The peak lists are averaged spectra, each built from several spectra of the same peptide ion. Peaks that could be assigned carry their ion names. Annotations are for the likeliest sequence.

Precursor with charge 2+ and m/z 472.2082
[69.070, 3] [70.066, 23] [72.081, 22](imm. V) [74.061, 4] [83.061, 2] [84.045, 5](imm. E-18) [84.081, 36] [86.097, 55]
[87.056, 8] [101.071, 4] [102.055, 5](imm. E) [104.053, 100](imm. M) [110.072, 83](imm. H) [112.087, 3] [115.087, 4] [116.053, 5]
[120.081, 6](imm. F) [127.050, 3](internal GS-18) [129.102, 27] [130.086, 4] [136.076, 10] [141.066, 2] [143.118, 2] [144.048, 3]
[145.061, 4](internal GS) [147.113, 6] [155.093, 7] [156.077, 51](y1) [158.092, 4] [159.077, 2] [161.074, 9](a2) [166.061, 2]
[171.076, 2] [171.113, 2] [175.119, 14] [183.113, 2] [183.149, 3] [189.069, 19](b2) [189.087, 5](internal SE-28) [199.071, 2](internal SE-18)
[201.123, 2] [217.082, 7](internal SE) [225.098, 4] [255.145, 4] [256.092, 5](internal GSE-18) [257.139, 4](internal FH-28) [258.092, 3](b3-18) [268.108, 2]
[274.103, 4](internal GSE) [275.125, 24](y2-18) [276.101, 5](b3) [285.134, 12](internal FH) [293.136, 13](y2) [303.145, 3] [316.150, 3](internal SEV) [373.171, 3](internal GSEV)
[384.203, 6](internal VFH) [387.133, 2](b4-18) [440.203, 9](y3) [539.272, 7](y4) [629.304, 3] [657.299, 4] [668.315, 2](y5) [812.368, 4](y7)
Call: MGSEVFHH
Certainty: secure
Chemical formula: C41H58N12O12S | Matched intensity: 62% | Bonds covered: 7 of 7 | Source protein: Enolase (eno, P0A6P9) | Position in protein: 185-192 | Protein's organism: Escherichia coli | Order taken from the database: none

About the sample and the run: Organism(s): Escherichia coli. Frag. method: HCD.